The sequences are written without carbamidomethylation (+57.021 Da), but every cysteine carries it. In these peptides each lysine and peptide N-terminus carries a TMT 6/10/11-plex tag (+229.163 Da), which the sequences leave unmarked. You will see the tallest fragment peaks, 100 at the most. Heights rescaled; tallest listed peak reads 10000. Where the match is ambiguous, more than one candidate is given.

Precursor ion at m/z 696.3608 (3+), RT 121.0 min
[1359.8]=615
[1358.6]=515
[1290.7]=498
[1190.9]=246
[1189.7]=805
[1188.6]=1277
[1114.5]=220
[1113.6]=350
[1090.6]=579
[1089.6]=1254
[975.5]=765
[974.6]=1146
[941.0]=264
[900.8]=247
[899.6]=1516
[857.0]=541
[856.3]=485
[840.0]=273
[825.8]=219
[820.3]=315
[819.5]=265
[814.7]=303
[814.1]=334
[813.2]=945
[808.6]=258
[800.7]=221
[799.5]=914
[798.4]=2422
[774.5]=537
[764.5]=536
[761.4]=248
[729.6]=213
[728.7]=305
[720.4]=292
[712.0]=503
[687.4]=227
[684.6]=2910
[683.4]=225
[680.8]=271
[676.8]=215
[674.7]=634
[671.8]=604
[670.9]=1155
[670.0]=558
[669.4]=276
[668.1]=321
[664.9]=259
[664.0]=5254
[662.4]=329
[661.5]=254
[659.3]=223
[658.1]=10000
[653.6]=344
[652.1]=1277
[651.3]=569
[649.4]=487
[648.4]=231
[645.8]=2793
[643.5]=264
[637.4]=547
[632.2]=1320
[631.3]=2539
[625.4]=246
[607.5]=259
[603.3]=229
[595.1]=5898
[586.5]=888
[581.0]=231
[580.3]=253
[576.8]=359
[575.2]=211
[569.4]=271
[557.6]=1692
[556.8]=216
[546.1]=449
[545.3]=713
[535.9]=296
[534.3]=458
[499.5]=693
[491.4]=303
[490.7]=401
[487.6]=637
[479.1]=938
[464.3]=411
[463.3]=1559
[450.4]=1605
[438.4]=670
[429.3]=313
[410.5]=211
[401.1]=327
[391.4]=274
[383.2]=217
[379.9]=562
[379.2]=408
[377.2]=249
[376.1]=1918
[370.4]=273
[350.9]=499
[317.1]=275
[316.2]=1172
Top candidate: ADASSLTVDVTS[Phospho]PASK 0.99
Calculated monoisotopic mass: 2086.0601 Da
Precursor mass error: +0.2 ppm
Explained intensity: 50%
Cleavages seen: 10 of 15
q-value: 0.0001
Protein: Golgi reassembly-stacking protein 2 (Gorasp2, Q99JX3)
Position in protein: 407-422
Taxon: Mus musculus
Neutral mass: 2086.061 Da
Order not shown by the fragments: A1-S5, T7-V8
Peaks accounted for:
  316.2 y4^2+
  376.1 y1
  377.2 y1 iso1
  450.4 y6^2+
  463.3 y2
  464.3 y2 iso1
  534.3 y3
  557.6 y8^2+
  595.1 b10^2+
  631.3 y4
  632.2 y4 iso1
  645.8 b11^2+
  661.5 b5
  664.0 precursor-H3PO4^3+
  774.5 b6
  798.4 y5
  799.5 y5 iso1
  813.2 b14^2+
  899.6 y6
  974.6 b8
  975.5 b8 iso1
  1089.6 b9
  1090.6 b9 iso1
  1113.6 y8
  1114.5 y8 iso1
  1188.6 b10
  1189.7 b10 iso1
  1358.6 b12-H3PO4

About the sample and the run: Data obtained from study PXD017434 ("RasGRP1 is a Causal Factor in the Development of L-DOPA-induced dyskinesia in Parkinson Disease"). The analysed material came from Mus musculus. Conditions of this sample: material: striatum; treatment: L-DOPA; extract: phosphopeptide enrichment (Fe-NTA). The peptides result from digestion with trypsin. The fragmentation method was CID, and the measurements were made on Orbitrap Fusion. Fragments were measured at unit resolution, so match them within 0.5 m/z.